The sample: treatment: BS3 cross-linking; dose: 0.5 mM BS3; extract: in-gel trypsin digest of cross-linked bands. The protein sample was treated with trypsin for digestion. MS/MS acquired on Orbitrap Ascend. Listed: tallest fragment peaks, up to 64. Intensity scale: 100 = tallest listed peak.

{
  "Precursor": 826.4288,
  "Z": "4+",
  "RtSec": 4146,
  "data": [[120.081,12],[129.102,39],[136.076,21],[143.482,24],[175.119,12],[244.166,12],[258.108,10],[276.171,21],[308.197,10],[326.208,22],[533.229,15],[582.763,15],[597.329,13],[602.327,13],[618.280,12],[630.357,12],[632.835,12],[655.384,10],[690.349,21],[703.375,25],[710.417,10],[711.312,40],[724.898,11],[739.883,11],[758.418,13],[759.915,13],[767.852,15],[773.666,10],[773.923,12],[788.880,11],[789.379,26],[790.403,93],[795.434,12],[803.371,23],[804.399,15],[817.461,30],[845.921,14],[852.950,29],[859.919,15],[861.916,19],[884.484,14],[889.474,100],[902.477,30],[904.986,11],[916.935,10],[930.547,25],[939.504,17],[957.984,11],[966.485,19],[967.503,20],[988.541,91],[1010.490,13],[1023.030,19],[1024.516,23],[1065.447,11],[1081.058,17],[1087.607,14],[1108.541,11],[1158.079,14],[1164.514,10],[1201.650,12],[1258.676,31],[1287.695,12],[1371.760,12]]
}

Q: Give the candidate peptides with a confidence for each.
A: {"M(ox)KPGC(cam)EQFAVAADIALGGVLGNVVVSTQDIAR": "98%"}

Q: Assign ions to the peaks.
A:
889.474  y8
790.403  y7
988.541  y9
711.312  b13++
1258.676  y12
703.375  y6
803.371  b15++
767.852  b14++
582.763  b10++
533.229  b9++
859.919  b16++
1158.079  b23++
1087.607  y10
602.327  y5
1371.760  y13
175.119  y1
120.081  immonium F
618.280  b11++
1201.650  y11
1065.447  b9
1108.541  b22++
258.108  EQ internal
916.935  b18++
1164.514  b10